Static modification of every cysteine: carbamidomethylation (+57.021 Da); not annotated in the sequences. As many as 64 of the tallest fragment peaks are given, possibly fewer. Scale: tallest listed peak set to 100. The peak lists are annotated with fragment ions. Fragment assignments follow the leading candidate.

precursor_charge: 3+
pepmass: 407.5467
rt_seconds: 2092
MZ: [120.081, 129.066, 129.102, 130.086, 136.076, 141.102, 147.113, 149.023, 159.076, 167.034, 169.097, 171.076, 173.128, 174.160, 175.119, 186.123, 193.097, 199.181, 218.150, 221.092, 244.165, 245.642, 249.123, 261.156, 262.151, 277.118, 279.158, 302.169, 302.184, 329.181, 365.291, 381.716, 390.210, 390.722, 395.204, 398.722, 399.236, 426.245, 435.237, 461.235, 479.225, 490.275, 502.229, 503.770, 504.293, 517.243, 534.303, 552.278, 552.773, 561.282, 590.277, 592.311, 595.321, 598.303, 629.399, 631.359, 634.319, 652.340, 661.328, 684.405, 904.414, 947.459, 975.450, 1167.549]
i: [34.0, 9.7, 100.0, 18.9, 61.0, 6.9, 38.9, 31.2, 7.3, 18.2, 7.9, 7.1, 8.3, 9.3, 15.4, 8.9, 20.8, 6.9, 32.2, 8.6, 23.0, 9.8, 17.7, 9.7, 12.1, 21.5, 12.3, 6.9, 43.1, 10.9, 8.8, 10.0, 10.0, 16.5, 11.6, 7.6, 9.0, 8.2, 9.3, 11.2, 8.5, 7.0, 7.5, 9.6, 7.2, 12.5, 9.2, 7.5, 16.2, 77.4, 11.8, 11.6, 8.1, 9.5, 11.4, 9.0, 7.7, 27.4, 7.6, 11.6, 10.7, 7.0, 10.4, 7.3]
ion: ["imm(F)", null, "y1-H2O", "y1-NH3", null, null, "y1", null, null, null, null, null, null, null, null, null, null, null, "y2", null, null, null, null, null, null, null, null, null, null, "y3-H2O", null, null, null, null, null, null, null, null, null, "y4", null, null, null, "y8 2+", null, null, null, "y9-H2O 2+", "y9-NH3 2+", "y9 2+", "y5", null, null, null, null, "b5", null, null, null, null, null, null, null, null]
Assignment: VDRFLENEAK
Posterior probability: 99%
Modified residues: none | Monoisotopic mass: 1219.6197 Da | Precursor error: -1.2 ppm | Matched intensity: 37% | Neutral mass: 1219.618 Da

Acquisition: The biological source of the sample is Candida albicans. Conditions of this sample: strain: SC5314; material: biofilm-derived extracellular vesicles; medium: RPMI 1640 with HEPES; time: 48 h biofilm growth. The peptides result from digestion with trypsin. Analysis was carried out on Q Exactive HF.